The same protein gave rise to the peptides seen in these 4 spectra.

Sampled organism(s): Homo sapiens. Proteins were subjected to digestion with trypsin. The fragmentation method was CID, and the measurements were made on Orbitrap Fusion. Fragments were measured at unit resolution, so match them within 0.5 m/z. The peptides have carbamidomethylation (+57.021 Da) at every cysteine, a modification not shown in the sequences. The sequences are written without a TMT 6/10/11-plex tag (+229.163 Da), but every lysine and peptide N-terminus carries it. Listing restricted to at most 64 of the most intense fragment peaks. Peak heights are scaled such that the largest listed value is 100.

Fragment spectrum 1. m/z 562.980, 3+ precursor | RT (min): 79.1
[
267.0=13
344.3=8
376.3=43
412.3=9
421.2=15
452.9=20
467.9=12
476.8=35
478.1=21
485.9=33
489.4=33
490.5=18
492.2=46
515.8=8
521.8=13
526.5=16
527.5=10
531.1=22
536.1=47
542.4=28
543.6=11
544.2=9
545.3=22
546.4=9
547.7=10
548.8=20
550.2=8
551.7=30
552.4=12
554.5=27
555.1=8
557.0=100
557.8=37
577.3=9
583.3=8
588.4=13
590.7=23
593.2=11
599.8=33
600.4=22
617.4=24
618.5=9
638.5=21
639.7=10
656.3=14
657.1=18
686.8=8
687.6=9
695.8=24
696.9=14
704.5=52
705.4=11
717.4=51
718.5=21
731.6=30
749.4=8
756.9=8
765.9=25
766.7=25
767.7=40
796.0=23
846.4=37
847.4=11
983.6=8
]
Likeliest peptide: NMIEEHSQLK, very strong
Fragment assignments: parent-H2O+++ (557.0) | y4 (704.5) | b4 (717.4) | b7++ (536.1) | b6++ (492.2) | y1 (376.3) | b5 (846.4) | y6++ (485.9) | b8++ (599.8) | y2 (489.4) | y3 (617.4) | b4 isotope (718.5) | y5++ (421.2) | b9++ (656.3) | b3 (588.4) | b5 isotope (847.4) | y4 isotope (705.4) | y3 isotope (618.5) | b1 (344.3) | b6 (983.6) | y7++ (550.2)

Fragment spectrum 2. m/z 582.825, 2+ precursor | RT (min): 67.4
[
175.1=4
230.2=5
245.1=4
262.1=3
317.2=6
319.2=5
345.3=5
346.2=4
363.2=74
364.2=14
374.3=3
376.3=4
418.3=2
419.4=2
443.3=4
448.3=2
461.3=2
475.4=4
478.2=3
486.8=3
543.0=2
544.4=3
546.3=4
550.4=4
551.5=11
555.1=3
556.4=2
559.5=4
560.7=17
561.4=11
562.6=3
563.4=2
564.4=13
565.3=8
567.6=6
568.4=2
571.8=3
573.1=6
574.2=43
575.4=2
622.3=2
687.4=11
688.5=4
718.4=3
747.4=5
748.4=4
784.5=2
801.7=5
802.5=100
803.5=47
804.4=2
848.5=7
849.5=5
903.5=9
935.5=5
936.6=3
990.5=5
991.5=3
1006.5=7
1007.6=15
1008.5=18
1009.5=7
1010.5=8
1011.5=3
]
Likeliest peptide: STGVLDTSR, very strong
Fragment assignments: b6 (802.5) | y3 (363.2) | b6 isotope (803.5) | parent-H2O++ (574.2) | y3 isotope (364.2) | b5 (687.4) | b7 (903.5) | y8 (848.5) | b1 (317.2) | y3-H2O (345.3) | b8 (990.5) | y7 (747.4) | b5 isotope (688.5) | y1 (175.1) | b3 (475.4) | y2-NH3 (245.1) | b8 isotope (991.5) | y2 (262.1) | y4 (478.2) | b4-H2O (556.4) | b2 (418.3) | b6-H2O (784.5)

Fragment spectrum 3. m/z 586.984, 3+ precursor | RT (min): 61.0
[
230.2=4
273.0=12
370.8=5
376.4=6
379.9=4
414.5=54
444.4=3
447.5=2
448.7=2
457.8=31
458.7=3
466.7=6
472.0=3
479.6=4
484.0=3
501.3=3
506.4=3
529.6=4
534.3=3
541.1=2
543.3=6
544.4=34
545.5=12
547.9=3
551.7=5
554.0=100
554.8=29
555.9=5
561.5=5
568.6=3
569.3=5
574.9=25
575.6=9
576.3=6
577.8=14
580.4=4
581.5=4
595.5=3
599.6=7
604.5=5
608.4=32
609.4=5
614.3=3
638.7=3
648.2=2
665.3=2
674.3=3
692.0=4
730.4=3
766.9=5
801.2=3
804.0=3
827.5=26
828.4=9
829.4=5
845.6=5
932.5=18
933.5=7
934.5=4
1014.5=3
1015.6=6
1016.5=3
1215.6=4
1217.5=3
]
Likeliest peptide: GAANASGSSPDAPAK, very strong
Fragment assignments: b8-H2O++ or y6++ (414.5) | y3 (544.4) | b12++ (608.4) | y7++ (457.8) | y6 (827.5) | b9 (932.5) | y3++ (273.0) | y3 isotope (545.5) | y6 isotope (828.4) | b9 isotope (933.5) | b9++ (466.7) | b4 (543.3) | y1 (376.4) | b7++ (379.9) | b12 (1215.6) | y5 (730.4) | y8++ (501.3) | b5 (614.3)

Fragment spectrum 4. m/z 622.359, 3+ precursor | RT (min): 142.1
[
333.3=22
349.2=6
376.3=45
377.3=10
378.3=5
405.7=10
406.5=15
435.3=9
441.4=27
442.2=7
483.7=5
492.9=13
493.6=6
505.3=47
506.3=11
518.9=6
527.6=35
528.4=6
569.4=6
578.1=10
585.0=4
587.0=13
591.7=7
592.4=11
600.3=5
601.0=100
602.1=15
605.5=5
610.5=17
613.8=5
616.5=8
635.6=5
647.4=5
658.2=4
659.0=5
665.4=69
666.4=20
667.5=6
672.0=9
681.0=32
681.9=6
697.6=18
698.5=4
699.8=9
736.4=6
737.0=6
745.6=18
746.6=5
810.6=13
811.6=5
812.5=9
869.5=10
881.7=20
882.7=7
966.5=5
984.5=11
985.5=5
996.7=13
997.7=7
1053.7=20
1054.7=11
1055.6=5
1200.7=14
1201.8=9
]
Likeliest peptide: LLIQLADGFCEK, very strong
Fragment assignments: b9++ (601.0) | y3 (665.4) | y2 (505.3) | y1 (376.3) | b8++ (527.6) | b10++ (681.0) | b6++ (441.4) | y3++ (333.3) | b8 (1053.7) | y3 isotope (666.4) | b6 (881.7) | b11++ (745.6) | b4 (697.6) | b9 (1200.7) | y6++ (492.9) | b5 (810.6) | b7 (996.7) | y6 (984.5) | y2 isotope (506.3) | b8 isotope (1054.7) | y1 isotope (377.3) | y5 (869.5) | y4 (812.5) | b10-H2O++ (672.0) | y5++ (435.3) | b9 isotope (1201.8) | parent-H2O+++ (616.5) | b7 isotope (997.7) | b6 isotope (882.7) | b3 (569.4) | b5 isotope (811.6) | y6 isotope (985.5) | y3-H2O (647.4) | y6-H2O (966.5) | b4 isotope (698.5) | y8++ (585.0)

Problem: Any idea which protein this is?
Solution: Triple functional domain protein (TRIO, O75962).